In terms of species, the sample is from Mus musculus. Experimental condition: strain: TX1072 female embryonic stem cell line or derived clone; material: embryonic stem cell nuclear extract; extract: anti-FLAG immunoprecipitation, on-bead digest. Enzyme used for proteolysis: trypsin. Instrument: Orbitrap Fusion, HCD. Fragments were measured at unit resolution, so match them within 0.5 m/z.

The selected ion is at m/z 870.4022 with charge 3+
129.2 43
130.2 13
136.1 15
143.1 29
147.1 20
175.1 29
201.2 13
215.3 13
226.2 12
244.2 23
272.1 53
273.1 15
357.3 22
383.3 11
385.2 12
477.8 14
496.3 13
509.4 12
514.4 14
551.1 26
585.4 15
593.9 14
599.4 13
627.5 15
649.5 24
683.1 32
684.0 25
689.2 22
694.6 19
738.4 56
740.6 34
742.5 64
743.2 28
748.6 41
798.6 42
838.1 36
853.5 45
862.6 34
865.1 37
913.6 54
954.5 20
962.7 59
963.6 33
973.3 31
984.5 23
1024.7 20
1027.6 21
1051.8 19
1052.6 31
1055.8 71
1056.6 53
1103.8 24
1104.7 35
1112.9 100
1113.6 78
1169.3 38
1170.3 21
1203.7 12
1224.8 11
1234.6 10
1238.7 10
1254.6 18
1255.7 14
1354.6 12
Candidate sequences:
#1 AAEINGEVDDDDAGGEWR[Deamidated]LKYER (0.35)
#2 AAEINGEVDDDDAGGEWRLKYER as its M+1 isotope (0.10)
Observed mass: 2608.185 Da
Fragment annotation for the first candidate:
129.2 43 none
130.2 13 none
136.1 15 immonium Y
143.1 29 b_2
147.1 20 none
175.1 29 y_1
201.2 13 none
215.3 13 none
226.2 12 none
244.2 23 a_3
272.1 53 b_3
273.1 15 none
357.3 22 none
383.3 11 none
385.2 12 b_4
477.8 14 none
496.3 13 none
509.4 12 none
514.4 14 none
551.1 26 none
585.4 15 none
593.9 14 none
599.4 13 none
627.5 15 none
649.5 24 b_13-H2O²⁺
683.1 32 y_11²⁺
684.0 25 none
689.2 22 none
694.6 19 none
738.4 56 none
740.6 34 y_12²⁺
742.5 64 y_19³⁺
743.2 28 none
748.6 41 none
798.6 42 y_13²⁺
838.1 36 none
853.5 45 none
862.6 34 none
865.1 37 none
913.6 54 y_15²⁺
954.5 20 none
962.7 59 y_16²⁺
963.6 33 none
973.3 31 none
984.5 23 none
1024.7 20 none
1027.6 21 y_17²⁺
1051.8 19 y_7
1052.6 31 none
1055.8 71 y_18²⁺
1056.6 53 none
1103.8 24 none
1104.7 35 none
1112.9 100 y_19²⁺
1113.6 78 none
1169.3 38 y_20²⁺
1170.3 21 none
1203.7 12 none
1224.8 11 none
1234.6 10 none
1238.7 10 none
1254.6 18 none
1255.7 14 none
1354.6 12 b_14-H2O